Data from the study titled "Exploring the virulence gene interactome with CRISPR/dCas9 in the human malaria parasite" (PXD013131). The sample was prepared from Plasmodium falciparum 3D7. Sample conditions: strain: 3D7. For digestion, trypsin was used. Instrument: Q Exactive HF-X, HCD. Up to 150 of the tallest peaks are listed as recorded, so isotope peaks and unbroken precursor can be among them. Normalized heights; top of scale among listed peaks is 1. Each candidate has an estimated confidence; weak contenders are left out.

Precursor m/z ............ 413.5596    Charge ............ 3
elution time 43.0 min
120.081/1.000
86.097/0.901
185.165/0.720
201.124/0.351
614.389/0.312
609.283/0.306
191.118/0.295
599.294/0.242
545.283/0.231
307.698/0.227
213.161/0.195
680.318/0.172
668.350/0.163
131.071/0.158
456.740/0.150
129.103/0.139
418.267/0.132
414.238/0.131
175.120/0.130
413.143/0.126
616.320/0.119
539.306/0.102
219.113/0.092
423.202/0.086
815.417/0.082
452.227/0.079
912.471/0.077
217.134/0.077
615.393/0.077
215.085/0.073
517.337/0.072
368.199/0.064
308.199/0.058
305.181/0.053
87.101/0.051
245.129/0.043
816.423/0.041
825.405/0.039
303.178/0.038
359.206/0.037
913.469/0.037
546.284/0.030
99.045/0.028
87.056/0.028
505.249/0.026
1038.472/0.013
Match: IVNPFEHVQR
Confidence: 99%
Modified residues: none
Theoretical neutral mass: 1237.6568 Da
Mass error: +0.2 ppm
Bonds covered: 7 of 9
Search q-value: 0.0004
From protein: Aconitate hydratase (PF3D7_1342100, Q8IDR8)
Position in protein: 16-25
Organism: Plasmodium falciparum
Neutral mass: 1237.657 Da
Order not fixed by the main ion series: I1-V2, H7-V8
Assigned peaks: 175.12 -> y1 | 303.18 -> y2 | 539.31 -> y4 | 668.35 -> y5 | 815.42 -> y6 | 912.47 -> y7 | 456.74 -> y7++ | 213.16 -> b2 | 505.25 -> y8-NH3++ | 185.17 -> a2 | 217.13 -> internal-PF-CO | 245.13 -> internal-PF | 86.10 -> Imm-L/I | 87.06 -> Imm-N | 120.08 -> Imm-F | 87.10 -> Imm-L/I M+1 | 816.42 -> y6 M+1 | 913.47 -> y7 M+1